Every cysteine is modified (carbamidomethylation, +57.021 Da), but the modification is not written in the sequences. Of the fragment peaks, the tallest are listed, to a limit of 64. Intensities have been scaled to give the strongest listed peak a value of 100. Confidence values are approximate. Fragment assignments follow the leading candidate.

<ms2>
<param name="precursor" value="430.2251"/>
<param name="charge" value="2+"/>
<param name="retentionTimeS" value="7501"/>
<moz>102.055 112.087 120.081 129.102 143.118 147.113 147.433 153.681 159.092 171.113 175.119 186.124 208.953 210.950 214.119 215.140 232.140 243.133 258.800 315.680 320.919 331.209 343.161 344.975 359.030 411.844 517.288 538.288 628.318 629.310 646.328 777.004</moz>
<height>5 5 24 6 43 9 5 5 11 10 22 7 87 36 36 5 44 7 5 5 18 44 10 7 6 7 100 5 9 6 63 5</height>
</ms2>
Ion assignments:
175.12 y1 +R
232.14 y2 +G
331.21 y3 +V
517.29 y4 +W
646.33 y5 +E
214.12 b2 +[+43.0058]-GL
343.16 b3 +E
629.31 y5-NH3
186.12 a2
215.14 LE-CO internal
243.13 LE internal
102.06 imm(E)
112.09 imm(R-NH3)
159.09 imm(W)
Putative peptide: [+43.0058]-GLEWVGR
Est. probability: 0.85
Could also be: nothing close
Formula: C38H58N12O11; Calculated mass: 858.4348 Da; Error: +1.0 ppm; Bond coverage: 5 of 6; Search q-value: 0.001; Precursor neutral mass: 858.436 Da; Stretches of unproven order: G1-L2

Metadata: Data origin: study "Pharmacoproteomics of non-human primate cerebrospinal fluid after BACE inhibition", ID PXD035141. The sample was taken from Macaca mulatta. Conditions of this sample: material: cerebrospinal fluid. The digesting enzyme was trypsin. Setup: Q Exactive, HCD.